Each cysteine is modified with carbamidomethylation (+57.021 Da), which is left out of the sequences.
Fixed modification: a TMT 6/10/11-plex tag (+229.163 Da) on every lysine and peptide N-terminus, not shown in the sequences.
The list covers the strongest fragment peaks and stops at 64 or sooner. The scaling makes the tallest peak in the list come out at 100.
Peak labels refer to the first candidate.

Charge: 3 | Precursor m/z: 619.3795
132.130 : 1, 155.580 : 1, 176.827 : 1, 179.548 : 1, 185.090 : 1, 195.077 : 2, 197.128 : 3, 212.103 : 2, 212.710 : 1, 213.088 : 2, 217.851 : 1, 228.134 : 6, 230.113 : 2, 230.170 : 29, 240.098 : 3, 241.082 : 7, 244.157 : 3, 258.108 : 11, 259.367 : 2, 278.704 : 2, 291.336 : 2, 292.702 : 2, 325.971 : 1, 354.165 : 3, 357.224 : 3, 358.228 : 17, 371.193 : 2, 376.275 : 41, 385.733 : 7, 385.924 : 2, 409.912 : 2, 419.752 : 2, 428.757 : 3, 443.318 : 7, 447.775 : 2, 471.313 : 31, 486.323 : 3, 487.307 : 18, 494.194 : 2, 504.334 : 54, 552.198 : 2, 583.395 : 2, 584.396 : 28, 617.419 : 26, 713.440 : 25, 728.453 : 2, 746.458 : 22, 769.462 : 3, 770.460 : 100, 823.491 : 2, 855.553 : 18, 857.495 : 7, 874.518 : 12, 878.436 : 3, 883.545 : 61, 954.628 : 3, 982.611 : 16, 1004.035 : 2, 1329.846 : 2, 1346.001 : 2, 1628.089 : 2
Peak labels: y(1) +K 376.275, y(2) +Q 504.334, y(3) +L 617.419, y(4) +E 746.458, y(5) +Q 874.518, b(1) +Q 358.228, b(2) +L 471.313, b(3) +L 584.396, b(4) +E 713.440, b(5) +G 770.460, b(6) +L 883.545, b(7) +V 982.611, y(2)-H2O 486.323, y(2)-NH3 487.307, y(2)-NH3^2 244.157, y(4)-H2O 728.453, y(5)-NH3 857.495, y(5)-H2O^2 428.757, a(2) 443.318, a(6) 855.553, int. VQ 228.134, int. QE-CO 230.113, int. QE-H2O 240.098, int. QE 258.108, int. QEL 371.193, whole tag 230.170
Peptide matches: {"QLLEGLVQELQK": 0.99}
Mods: only the fixed ones
Molecular formula: C78[13C]8H148N18[15N]2O24
Calculated monoisotopic mass: 1855.1184 Da
Intensity explained: 88%
Bond coverage: 11 of 11
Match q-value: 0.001
Observed mass: 1855.117 Da
Order not shown by the fragments: none

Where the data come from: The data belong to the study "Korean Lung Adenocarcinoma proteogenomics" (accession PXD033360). The sample was sourced from Homo sapiens. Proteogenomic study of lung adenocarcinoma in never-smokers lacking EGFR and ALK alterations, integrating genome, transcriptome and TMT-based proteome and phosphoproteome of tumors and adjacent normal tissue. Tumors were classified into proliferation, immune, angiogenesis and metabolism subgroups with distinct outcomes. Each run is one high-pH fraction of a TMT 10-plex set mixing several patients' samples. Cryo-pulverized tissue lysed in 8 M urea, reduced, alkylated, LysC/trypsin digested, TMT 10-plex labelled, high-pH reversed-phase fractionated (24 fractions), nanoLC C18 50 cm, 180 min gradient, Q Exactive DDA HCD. Recorded for this sample: material: lung tissue; clinical group: never-smoker lung adenocarcinoma without EGFR or ALK alteration; extract: tryptic peptides, high-pH reversed-phase fraction, global proteome; fraction: 12. Peptides were generated by digestion with trypsin. Instrument: Q Exactive, HCD.